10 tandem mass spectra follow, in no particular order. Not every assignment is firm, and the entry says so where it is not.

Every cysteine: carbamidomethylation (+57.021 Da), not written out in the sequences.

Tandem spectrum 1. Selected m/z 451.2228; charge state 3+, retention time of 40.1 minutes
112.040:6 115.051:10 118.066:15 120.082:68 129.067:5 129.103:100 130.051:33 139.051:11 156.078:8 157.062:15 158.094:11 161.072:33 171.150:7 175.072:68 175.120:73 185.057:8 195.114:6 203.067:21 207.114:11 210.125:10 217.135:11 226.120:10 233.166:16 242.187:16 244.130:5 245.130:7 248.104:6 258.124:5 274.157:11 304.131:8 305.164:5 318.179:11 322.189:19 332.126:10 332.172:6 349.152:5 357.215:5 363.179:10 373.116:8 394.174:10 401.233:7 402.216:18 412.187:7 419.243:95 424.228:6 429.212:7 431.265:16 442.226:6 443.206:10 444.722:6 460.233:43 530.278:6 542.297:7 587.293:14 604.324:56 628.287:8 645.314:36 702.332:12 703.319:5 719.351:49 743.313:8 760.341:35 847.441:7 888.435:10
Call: (ac)-DSFLKDGQPFR (0.85) / DSFLK(ac)DGQPFR (0.05)
Too few site-determining ions to place the modification firmly.
PTMs: acetylation on the N-terminus
Intensity explained: 48%
Peak labels (best match):
120.082 → imm(F)
130.051 → a1
158.094 → y1-NH3
175.120 → y1
210.125 → y3++
217.135 → int(PF-CO)
226.120 → int(QP)
242.187 → int(LK)
244.130 → int(KD)
245.130 → int(PF)
274.157 → y4++
305.164 → y2-NH3
322.189 → y2
357.215 → int(LKD)
401.233 → y3-H2O
402.216 → y3-NH3
419.243 → y3
424.228 → y7++
429.212 → int(KDGQ)
530.278 → y4-NH3
587.293 → y5-NH3
604.324 → y5
702.332 → y6-NH3
719.351 → y6
847.441 → y7

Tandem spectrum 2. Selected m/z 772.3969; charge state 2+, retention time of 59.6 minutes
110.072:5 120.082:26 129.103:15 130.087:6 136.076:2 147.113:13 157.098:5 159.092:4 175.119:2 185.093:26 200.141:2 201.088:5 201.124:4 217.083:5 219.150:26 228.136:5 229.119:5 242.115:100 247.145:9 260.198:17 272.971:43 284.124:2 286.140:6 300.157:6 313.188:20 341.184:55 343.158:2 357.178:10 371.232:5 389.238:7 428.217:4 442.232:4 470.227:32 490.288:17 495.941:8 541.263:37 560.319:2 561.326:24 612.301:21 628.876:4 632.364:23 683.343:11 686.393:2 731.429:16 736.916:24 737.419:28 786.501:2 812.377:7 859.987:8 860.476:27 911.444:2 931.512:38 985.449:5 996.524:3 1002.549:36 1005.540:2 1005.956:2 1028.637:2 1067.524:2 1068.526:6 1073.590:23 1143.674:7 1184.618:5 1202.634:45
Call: (carb)-AAGVEAAAEVAATEIK (0.90)
PTMs: carbamylation on the N-terminus
Intensity explained: 38%
Peak labels:
129.103 → y1-H2O
130.087 → y1-NH3
147.113 → y1
228.136 → int(AGV)
260.198 → y2
286.140 → int(GVE)
300.157 → int(VEA)
357.178 → int(AGVE)
371.232 → y3-H2O
389.238 → y3
490.288 → y4
561.326 → y5
632.364 → y6
731.429 → y7
860.476 → y8
931.512 → y9
1002.549 → y10
1073.590 → y11
1184.618 → y12-H2O
1202.634 → y12

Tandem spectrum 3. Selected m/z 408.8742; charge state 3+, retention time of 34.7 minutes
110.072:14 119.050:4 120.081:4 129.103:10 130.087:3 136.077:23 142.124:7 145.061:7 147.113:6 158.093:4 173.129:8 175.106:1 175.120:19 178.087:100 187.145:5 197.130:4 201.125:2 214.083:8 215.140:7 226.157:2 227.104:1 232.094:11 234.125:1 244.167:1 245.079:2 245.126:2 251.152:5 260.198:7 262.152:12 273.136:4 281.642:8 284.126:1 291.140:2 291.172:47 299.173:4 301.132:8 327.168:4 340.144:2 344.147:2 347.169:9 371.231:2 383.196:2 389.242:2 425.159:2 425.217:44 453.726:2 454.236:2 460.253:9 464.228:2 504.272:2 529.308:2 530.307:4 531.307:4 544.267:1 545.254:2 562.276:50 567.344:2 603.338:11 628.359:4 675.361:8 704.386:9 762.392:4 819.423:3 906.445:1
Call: (ac)-YISGSIHYSR (0.99)
PTMs: acetylation on the N-terminus
Intensity explained: 73%
Peak labels:
110.072 → imm(H)
136.077 → imm(Y)
145.061 → int(SG)
158.093 → y1-NH3
173.129 → int(IS-CO)
175.120 → y1
178.087 → a1
201.125 → int(IS)
214.083 → int(SGS-H2O)
232.094 → int(SGS)
245.126 → y2-NH3
251.152 → int(IH)
262.152 → y2
273.136 → int(HY-CO)
281.642 → y4++
291.172 → a2
301.132 → int(HY)
425.217 → y3
453.726 → y8++
544.267 → y4-H2O
545.254 → y4-NH3
562.276 → y4
675.361 → y5
762.392 → y6
819.423 → y7
906.445 → y8

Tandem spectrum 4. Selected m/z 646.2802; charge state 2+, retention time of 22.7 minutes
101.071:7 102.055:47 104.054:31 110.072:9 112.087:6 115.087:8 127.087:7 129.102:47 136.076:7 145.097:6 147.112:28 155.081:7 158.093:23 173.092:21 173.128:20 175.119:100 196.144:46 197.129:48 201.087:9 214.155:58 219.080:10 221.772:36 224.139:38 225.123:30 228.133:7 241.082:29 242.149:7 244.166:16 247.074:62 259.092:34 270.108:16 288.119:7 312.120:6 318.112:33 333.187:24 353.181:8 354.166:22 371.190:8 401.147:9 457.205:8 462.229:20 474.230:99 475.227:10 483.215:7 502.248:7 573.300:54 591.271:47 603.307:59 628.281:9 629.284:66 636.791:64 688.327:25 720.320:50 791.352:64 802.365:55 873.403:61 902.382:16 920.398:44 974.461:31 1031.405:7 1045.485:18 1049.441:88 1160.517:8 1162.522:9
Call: QLEEAEEEASR as its M+1 isotope (0.90)
PTMs: none
Intensity explained: 44%
Peak labels:
101.071 → a1
102.055 → imm(E)
112.087 → imm(R-NH3)
158.093 → y1-NH3
175.119 → y1
214.155 → a2
224.139 → b2-H2O
225.123 → b2-NH3
242.149 → b2
270.108 → int(EAS-H2O)
288.119 → int(EAS)
333.187 → y3
353.181 → b3-H2O
354.166 → b3-NH3
371.190 → b3
462.229 → y4
483.215 → b4-NH3
591.271 → y5
636.791 → precursor-H2O++
720.320 → y6
791.352 → y7
902.382 → y8-H2O
920.398 → y8
1049.441 → y9
1162.522 → y10

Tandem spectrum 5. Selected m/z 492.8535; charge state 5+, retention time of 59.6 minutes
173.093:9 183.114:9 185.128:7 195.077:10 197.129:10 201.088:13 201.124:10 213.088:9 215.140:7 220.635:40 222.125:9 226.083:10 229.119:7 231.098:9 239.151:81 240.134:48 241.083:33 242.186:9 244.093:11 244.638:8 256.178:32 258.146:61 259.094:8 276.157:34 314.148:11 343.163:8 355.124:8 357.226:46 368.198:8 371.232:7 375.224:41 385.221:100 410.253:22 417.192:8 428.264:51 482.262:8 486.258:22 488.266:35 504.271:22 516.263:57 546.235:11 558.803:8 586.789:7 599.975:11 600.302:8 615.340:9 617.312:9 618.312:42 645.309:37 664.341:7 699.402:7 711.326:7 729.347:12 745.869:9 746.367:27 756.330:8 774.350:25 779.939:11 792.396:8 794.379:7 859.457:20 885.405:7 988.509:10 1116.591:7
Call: VREMEEEAEKLKELQNEVEK (0.99)
PTMs: none
Intensity explained: 75%
Peak labels:
173.093 → int(EA-CO)
201.088 → int(EA)
201.124 → int(EV-CO)
226.083 → int(NE-H2O)
229.119 → int(EV)
231.098 → int(EE-CO)
239.151 → b2-NH3
241.083 → int(EE-H2O)
242.186 → int(KL)
244.093 → int(NE)
256.178 → b2
258.146 → y2-H2O
259.094 → int(EE)
276.157 → y2
314.148 → b5-H2O++
343.163 → int(NEV)
357.226 → a3
368.198 → b3-NH3
371.232 → int(EKL)
375.224 → y3
385.221 → b3
417.192 → int(REM)
486.258 → y4-H2O
488.266 → a4
504.271 → y4
516.263 → b4
546.235 → int(REME)
558.803 → y9++
600.302 → y5-H2O
615.340 → y10++
617.312 → a5
618.312 → y5
645.309 → b5
729.347 → y6-NH3
746.367 → y6
756.330 → b6-H2O
774.350 → b6
792.396 → b13-H2O++
859.457 → y7
988.509 → y8
1116.591 → y9

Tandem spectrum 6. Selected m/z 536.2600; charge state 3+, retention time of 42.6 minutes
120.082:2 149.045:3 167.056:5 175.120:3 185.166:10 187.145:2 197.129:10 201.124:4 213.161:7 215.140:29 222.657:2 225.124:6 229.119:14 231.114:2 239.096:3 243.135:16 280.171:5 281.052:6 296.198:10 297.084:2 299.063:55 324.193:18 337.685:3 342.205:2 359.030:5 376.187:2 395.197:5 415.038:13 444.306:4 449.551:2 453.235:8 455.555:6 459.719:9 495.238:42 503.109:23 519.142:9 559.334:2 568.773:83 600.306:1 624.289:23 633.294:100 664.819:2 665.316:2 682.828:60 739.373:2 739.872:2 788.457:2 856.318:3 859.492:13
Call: ELVEFAQ(deam)DDDRLR (0.90)
PTMs: deamidation on Q7
Intensity explained: 73%
Peak labels:
120.082 → imm(F)
175.120 → y1
185.166 → int(LV-CO)
201.124 → int(VE-CO)
213.161 → int(LV)
215.140 → a2
222.657 → y3++
225.124 → b2-H2O
229.119 → int(VE)
243.135 → b2
280.171 → y4++
324.193 → b3-H2O
337.685 → y5++
342.205 → b3
376.187 → int(VEF)
395.197 → y6++
444.306 → y3
453.235 → b4-H2O
455.555 → y11+++
459.719 → y7++
495.238 → y8++
559.334 → y4
568.773 → y9++
600.306 → b5-H2O
624.289 → y10-H2O++
633.294 → y10++
682.828 → y11++
739.373 → y12++
739.872 → y12++ isotope

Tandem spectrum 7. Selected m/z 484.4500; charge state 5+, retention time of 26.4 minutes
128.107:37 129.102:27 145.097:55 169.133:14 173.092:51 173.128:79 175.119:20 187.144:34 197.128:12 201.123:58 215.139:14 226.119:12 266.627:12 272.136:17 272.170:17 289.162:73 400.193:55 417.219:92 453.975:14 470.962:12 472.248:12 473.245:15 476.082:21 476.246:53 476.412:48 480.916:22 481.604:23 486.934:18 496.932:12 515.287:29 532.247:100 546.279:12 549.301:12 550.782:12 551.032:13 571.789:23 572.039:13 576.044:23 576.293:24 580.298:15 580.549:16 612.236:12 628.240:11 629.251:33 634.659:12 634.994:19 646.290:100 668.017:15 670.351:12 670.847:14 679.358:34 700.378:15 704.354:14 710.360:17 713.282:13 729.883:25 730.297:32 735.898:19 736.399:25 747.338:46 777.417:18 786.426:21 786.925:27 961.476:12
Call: VTAEDKGTGNKN(deam)KITITNDQNR (0.50) / VTAEDKGTGN(deam)KNKITITNDQNR (0.40)
Too few site-determining ions to place the modification firmly.
Peak labels (best match):
173.128 → a2
175.119 → y1
201.123 → b2
266.627 → y4++
272.136 → y2-NH3
289.162 → y2
400.193 → y3-NH3
417.219 → y3
532.247 → y4
646.290 → y5
747.338 → y6
961.476 → y8

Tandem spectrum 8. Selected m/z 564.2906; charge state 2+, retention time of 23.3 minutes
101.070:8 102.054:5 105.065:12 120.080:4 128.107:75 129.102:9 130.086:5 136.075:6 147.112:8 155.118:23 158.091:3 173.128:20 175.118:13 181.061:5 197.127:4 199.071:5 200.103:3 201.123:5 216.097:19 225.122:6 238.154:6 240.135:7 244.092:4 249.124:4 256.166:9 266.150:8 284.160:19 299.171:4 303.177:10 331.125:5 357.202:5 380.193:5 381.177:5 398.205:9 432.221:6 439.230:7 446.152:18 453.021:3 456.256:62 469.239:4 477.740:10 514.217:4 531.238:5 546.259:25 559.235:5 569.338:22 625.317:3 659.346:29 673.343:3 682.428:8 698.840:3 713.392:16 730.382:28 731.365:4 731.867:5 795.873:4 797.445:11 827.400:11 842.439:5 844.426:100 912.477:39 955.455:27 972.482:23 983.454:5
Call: (ac)-LQNALNEQR (0.99)
PTMs: acetylation on the N-terminus
Intensity explained: 55%
Peak labels:
101.070 → imm(Q)
102.054 → imm(E)
128.107 → a1
158.091 → y1-NH3
175.118 → y1
216.097 → int(NE-CO)
244.092 → int(NE)
256.166 → a2
266.150 → b2-H2O
284.160 → b2
299.171 → int(NAL)
303.177 → y2
380.193 → b3-H2O
381.177 → b3-NH3
398.205 → b3
432.221 → y3
469.239 → b4
477.740 → y8-H2O++
546.259 → y4
659.346 → y5
730.382 → y6
827.400 → y7-NH3
844.426 → y7
955.455 → y8-NH3
972.482 → y8

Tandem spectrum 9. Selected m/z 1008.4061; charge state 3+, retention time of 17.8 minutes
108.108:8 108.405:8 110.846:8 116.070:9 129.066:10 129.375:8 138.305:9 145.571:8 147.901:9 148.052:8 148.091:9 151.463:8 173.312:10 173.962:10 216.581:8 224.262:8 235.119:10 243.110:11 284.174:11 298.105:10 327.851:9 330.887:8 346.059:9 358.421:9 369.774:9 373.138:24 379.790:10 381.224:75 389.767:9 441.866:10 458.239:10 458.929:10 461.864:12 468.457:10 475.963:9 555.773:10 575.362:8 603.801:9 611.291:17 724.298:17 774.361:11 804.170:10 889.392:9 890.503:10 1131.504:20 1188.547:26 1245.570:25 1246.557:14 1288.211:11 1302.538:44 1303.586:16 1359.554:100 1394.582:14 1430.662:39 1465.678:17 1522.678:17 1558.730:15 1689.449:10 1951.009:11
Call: (ac)-TDNAGDQHGGGGGGGGGAGAAGGGGGGENYDDPHK (0.60) / none of these (0.40)
Peak labels:
116.070 → a1
243.110 → int(NAG)
284.174 → y2
373.138 → b3
381.224 → y3
1302.538 → y13
1359.554 → y14

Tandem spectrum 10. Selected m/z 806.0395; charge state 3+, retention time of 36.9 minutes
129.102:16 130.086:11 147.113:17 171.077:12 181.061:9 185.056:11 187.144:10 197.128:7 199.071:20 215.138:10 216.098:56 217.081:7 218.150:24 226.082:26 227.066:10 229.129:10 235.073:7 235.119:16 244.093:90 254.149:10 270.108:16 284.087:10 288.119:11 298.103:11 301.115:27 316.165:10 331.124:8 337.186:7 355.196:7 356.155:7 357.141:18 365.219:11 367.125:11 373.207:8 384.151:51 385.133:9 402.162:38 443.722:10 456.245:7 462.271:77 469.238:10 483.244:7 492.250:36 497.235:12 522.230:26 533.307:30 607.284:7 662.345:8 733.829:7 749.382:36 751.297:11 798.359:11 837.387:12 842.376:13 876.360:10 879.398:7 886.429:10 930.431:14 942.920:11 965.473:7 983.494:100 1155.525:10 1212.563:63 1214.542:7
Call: NEGTITTSEN(deam)RGGDPHSEAPFAK (0.90) / NEGTITTSENR(cit)GGDPHSEAPFAK (0.05)
Too few site-determining ions to place the modification firmly.
PTMs: deamidation on N10
Intensity explained: 79%
Peak labels (best match):
129.102 → y1-H2O
130.086 → y1-NH3
147.113 → y1
187.144 → int(TI-CO)
197.128 → int(TI-H2O)
199.071 → int(SE-H2O)
215.138 → int(TI)
216.098 → a2
217.081 → int(SE)
218.150 → y2
226.082 → b2-H2O
227.066 → b2-NH3
235.119 → int(PH)
244.093 → b2
270.108 → int(GDP)
284.087 → b3-NH3
288.119 → int(EGT)
301.115 → b3
316.165 → int(APF)
365.219 → y3
373.207 → int(GTIT)
384.151 → b4-H2O
385.133 → b4-NH3
402.162 → b4
443.722 → y8++
462.271 → y4
483.244 → y9-H2O++
492.250 → y9++
497.235 → b5-H2O
522.230 → int(PHSEA)
533.307 → y5
662.345 → y6
733.829 → y14-NH3++
749.382 → y7
798.359 → y15-NH3++
942.920 → y18-NH3++
983.494 → y9
1212.563 → y12

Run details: The sample was taken from Homo sapiens. Enzyme used for proteolysis: trypsin. Fragmentation technique: HCD.